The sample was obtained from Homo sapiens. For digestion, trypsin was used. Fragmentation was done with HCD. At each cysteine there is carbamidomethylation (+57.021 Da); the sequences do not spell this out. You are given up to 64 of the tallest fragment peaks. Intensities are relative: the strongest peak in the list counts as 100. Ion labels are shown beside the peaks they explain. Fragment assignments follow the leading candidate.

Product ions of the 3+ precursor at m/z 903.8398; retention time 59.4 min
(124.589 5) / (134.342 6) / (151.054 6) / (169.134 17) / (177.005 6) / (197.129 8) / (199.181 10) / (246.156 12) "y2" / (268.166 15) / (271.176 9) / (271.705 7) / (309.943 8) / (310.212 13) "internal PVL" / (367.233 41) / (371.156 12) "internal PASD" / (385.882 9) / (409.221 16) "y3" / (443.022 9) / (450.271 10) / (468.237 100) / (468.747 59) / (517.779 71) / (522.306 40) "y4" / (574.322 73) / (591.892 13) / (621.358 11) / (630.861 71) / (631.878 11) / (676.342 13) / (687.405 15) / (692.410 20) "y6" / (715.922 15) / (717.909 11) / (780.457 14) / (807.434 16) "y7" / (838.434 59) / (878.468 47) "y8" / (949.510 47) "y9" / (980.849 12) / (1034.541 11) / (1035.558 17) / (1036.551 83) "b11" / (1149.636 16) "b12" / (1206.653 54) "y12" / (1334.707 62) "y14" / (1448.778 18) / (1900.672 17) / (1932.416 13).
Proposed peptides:
1. [+42.0106]-VGAVTPASDPVLIIGAGLSAADAVLYAR	good
Calculated monoisotopic mass: 2708.4749 Da
Bonds covered: 11 of 27
Taxon: Homo sapiens
Precursor neutral mass: 2708.498 Da
Residues the ladder does not order: V1-V11, G15-A16, G17-S19, A23-V24, A27-R28